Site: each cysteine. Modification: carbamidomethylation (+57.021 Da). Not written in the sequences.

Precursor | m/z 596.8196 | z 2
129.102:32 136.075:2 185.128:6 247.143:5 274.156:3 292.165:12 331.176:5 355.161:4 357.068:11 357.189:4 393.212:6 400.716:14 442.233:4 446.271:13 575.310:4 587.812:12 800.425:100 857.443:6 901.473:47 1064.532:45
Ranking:
  KYTPQEISAR	99%
Chemical formula: C52H85N15O17
Precursor mass error: -0.1 ppm
Cleavages seen: 5 of 9
Observed mass: 1191.625 Da
Interpreted peaks: 136.08 immonium Y, 274.16 b2-H2O, 292.17 b2, 355.16 PQE internal, 393.21 b3, 400.72 y7++, 442.23 y8-H2O++, 446.27 y4, 575.31 y5, 587.81 prec-H2O++, 800.43 y7, 901.47 y8, 1064.53 y9

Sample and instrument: The digesting enzyme was trypsin. For these measurements the instrument was Q Exactive and fragmentation was done by HCD.